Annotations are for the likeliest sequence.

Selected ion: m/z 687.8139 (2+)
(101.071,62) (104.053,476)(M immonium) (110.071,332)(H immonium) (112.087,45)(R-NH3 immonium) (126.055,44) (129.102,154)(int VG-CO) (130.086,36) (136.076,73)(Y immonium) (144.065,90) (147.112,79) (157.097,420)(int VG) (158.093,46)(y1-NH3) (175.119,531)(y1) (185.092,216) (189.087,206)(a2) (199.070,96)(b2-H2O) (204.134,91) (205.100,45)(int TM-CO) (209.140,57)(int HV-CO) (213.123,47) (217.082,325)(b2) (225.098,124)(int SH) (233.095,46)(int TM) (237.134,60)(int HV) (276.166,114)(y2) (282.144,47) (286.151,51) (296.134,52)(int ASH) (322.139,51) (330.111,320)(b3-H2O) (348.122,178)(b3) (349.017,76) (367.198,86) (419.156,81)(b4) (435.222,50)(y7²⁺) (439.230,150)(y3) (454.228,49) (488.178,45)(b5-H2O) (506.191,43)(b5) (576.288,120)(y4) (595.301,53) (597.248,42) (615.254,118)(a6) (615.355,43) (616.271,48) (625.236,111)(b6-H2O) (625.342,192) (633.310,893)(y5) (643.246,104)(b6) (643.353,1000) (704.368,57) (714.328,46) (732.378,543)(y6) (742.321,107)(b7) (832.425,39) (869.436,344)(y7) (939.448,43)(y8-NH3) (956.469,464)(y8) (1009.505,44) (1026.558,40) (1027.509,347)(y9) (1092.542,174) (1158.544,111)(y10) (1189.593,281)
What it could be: {"DTMASHVGHYTR": "99%"}
Modifications: none
Formula: C57H87N19O19S
Monoisotopic mass: 1373.6146 Da
Precursor error: -1.0 ppm
Matched intensity: 71%
Neutral mass: 1373.613 Da
Residues the ladder does not order: D1-T2

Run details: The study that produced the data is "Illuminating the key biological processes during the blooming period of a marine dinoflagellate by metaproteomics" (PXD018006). The sample analysed here came from Prorocentrum donghaiense. Conditions of this sample: material: cells (field phytoplankton); setting: coastal sea, dinoflagellate bloom area; extract: tryptic peptides, high-pH reversed-phase fraction. Proteolytic enzyme: trypsin. Acquisition details: instrument Q Exactive HF, fragmentation HCD.